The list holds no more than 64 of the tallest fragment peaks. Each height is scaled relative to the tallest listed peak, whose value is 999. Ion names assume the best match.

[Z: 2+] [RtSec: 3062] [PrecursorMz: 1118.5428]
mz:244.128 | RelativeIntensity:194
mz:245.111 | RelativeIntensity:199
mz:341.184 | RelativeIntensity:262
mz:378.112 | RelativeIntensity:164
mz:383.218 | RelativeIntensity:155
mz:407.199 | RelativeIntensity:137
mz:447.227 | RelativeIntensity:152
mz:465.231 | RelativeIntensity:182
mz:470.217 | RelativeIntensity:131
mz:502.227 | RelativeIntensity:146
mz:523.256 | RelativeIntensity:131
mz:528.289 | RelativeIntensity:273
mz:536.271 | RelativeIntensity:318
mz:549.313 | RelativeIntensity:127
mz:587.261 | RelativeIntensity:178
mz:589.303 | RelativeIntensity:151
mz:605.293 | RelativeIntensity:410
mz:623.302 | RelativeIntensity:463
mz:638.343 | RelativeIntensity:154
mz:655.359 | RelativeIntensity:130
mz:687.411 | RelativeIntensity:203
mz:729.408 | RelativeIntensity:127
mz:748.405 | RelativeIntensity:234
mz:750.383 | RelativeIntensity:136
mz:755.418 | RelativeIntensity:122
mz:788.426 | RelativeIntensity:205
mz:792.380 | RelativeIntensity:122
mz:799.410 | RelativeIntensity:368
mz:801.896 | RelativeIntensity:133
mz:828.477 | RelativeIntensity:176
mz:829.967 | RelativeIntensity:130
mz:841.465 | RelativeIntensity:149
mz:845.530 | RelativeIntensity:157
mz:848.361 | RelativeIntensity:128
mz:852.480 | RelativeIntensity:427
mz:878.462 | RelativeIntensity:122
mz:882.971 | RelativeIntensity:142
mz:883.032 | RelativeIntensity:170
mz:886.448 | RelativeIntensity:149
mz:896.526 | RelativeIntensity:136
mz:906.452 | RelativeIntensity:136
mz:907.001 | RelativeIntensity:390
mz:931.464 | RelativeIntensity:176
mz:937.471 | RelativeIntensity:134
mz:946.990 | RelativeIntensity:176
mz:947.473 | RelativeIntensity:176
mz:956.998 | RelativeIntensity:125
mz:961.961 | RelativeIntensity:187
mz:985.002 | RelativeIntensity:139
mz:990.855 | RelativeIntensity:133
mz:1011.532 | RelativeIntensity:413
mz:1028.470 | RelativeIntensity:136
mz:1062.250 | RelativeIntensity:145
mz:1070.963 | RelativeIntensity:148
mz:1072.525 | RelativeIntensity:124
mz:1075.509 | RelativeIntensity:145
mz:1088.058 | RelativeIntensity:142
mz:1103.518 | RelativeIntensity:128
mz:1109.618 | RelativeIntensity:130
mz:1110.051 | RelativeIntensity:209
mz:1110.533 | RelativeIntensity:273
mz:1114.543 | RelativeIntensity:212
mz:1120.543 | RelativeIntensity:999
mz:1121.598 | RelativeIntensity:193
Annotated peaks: y5+ 549.313, y7+ +SY 799.410, y9+ +EF 1075.509, y16++ 886.448, b4+ 465.231, b5+ +A 536.271, b6+ +S 623.302, y18-NH3++ 985.002, b4-H2O+ 447.227, b6-H2O+ 605.293, parent-NH3++ 1110.051
Best candidate: YSITASPDNVLEFSYVGM(ox)VK
Reliability: probable
Chemical formula: C101H154N22O33S
Intensity explained: 21%
Bond coverage: 6 of 19
Order taken from the database: Y1-T4, P7-L11, E12-F13, S14-Y15, V16-K20

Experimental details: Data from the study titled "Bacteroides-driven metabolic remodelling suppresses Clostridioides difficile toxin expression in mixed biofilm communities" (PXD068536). The sample comes from Phocaeicola dorei CL02T00C15. Conditions of this sample: strain: CL02T00C15; medium: SAB+ broth. The peptides result from digestion with trypsin. Tandem mass spectra were obtained on timsTOF Pro.